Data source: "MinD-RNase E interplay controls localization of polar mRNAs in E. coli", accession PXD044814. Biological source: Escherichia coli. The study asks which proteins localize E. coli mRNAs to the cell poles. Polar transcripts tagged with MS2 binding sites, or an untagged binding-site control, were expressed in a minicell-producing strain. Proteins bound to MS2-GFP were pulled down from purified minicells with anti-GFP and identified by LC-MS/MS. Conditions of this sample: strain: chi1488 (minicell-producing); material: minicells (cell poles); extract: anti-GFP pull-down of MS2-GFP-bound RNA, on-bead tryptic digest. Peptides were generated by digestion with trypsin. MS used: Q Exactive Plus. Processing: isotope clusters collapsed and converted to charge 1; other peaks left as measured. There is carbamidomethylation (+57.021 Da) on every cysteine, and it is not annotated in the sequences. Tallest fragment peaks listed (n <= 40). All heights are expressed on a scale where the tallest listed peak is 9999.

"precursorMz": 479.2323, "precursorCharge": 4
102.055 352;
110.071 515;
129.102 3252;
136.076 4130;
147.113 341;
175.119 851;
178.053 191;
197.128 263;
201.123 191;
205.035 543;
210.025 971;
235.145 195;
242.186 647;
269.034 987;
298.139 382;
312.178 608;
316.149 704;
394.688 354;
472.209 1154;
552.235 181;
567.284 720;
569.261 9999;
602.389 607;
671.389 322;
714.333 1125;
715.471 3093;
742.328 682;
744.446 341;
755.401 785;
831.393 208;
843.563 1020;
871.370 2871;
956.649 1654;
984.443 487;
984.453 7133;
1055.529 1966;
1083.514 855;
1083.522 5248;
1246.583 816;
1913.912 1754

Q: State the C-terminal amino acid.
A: Arginine, symbol R.

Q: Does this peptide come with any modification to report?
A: Affirmative: cyclisation to pyroglutamate on the N-terminus.

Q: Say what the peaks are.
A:
ion	m/z
y1	175.12
y2	312.18
y3	472.21
y4	569.26
y6	831.39
b7	742.33
b8	871.37
b9	984.45
b10	1083.52
b11	1246.58
y4-NH3	552.24
a2	197.13
a7	714.33
a10	1055.53
parent	1913.91
imm(E)	102.06
imm(H)	110.07
imm(Y)	136.08

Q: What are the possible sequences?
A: [Gln->pyro-Glu]-QLAHDGHELVYVPCHR
Assignment confidence: very high, 99%